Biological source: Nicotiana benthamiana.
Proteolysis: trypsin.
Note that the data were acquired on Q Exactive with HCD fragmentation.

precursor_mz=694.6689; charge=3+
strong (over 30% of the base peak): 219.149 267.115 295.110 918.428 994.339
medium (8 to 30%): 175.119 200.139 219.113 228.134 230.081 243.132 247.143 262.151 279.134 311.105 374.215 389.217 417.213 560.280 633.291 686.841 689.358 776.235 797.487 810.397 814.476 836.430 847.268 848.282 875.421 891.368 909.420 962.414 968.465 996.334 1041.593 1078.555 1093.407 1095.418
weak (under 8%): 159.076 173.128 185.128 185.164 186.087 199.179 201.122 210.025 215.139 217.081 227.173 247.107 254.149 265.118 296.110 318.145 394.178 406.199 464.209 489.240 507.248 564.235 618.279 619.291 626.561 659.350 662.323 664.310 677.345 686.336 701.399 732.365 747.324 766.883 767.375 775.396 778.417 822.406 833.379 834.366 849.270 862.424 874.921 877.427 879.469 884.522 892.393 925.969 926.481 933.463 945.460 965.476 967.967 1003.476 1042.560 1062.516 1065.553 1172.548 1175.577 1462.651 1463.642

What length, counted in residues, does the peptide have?
19 amino acid residues.

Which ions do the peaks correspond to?
y1: 175.119
a2: 219.149
b2: 247.143
y3: 374.215
y4: 489.240
y5: 618.279
y6: 747.324
y14++: 766.883
y15++: 810.397
y7: 834.366
y16++: 874.921
y16++ 13C: 875.421
y8: 891.368
y17-H2O++: 909.420
y17++: 918.428
y9: 962.414
y18++: 967.967
y18++ 13C: 968.465
y11: 1172.548

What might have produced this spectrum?
1. FVSESGRFPLAGSEEDAQR | 0.99

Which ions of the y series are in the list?
y1, y3, y4, y5, y6, y7, y8, y9, y11, y14, y15, y16, y17 and y18.

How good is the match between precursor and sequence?
Error +1.7 ppm vs. calculated m/z 694.6677.